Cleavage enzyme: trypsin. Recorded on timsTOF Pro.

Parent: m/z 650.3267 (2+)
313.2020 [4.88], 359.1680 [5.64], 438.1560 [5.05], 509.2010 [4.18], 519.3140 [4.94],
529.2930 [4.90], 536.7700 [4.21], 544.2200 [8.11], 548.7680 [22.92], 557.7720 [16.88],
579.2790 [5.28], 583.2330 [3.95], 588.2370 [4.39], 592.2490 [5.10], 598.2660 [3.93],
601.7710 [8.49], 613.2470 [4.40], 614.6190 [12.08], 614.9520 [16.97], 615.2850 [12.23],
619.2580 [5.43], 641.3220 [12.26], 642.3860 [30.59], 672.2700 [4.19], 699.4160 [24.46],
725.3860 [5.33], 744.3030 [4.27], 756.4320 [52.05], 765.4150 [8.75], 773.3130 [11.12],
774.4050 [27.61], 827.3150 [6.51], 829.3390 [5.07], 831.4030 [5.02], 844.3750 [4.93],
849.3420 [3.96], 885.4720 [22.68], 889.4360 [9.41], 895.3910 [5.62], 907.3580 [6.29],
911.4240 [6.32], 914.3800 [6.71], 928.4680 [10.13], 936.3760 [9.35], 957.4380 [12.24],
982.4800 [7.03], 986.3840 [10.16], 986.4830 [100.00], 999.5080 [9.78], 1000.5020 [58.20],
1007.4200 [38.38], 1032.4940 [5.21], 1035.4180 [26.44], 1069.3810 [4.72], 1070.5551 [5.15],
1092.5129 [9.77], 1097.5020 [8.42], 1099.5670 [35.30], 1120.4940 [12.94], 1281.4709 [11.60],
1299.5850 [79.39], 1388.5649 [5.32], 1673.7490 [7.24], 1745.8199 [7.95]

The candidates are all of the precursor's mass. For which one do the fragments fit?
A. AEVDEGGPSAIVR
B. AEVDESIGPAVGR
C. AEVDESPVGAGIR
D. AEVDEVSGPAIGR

AEVDEGGPSAIVR (A).

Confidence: confident, 99%
Fragment matches: 1000.5020 = y(10), 756.4320 = y(8), 1099.5670 = y(11), 642.3860 = y(6), 699.4160 = y(7), 885.4720 = y(9), 641.3220 = p-18^2, 544.2200 = b(5), 982.4800 = y(10)-18, 583.2330 = b(6)-18